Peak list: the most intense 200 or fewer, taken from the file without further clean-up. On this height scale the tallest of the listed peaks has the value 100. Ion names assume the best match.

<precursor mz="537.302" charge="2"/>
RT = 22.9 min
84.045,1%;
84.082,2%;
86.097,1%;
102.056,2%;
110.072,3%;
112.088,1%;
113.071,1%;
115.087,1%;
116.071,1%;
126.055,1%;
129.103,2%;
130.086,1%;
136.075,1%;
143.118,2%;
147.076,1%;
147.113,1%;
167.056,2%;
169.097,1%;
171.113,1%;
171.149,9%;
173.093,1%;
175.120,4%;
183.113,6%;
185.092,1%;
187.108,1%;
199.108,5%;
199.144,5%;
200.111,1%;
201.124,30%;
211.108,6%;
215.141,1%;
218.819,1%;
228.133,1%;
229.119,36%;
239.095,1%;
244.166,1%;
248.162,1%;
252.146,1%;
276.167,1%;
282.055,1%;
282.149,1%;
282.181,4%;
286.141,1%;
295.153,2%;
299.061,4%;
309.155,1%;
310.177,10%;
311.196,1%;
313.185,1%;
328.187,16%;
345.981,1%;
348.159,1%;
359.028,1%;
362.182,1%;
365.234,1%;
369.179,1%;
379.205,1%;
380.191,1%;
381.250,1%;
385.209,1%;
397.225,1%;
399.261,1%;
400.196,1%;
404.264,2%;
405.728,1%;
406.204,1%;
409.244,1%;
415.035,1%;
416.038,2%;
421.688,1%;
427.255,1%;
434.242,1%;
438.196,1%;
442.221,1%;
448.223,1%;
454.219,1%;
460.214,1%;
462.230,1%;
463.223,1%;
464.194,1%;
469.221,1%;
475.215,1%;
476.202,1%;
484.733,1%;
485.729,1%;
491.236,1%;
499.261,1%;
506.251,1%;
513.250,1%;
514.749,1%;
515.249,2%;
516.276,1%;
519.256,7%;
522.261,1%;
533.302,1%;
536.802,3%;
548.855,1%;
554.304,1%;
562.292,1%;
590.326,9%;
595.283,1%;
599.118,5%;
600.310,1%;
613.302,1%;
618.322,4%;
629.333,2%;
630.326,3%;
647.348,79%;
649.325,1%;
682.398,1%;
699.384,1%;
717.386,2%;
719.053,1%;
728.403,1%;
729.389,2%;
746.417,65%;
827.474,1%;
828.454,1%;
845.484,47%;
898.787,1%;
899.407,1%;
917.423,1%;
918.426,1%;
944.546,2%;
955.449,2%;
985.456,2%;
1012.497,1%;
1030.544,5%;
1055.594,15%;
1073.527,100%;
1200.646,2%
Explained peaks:
mz,ion
147.113,y1 +K
248.162,y2 +T
404.264,y3 +R
533.302,y4 +E
590.326,y5 +G
647.348,y6 +G
746.417,y7 +V
845.484,y8 +V
944.546,y9 +V
229.119,b2 +EV
328.187,b3 +V
427.255,b4 +V
129.103,y1-H2O
130.086,y1-NH3
516.276,y4-NH3
629.333,y6-H2O
630.326,y6-NH3
728.403,y7-H2O
729.389,y7-NH3
827.474,y8-H2O
828.454,y8-NH3
211.108,b2-H2O
310.177,b3-H2O
409.244,b4-H2O
102.056,a1
201.124,a2
399.261,a4
171.149,internal VV-CO
199.144,internal VV
313.185,internal VVGG
400.196,internal GGER
84.045,immonium E-H2O
84.082,immonium K-NH3
112.088,immonium R-NH3
Ranking:
1. EVVVGGERTK 99%
PTMs: none; Bond coverage: 9 of 9; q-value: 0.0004; Species: Homo sapiens; Precursor neutral mass: 1072.589 Da; Order not fixed by the main ion series: none

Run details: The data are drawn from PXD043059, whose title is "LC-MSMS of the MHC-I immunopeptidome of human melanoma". The sample is from Homo sapiens. Sample conditions: extract: MHC class I immunoprecipitated peptides. The spectra come from peptides that were not subjected to protease digestion. Recorded on orbitrap.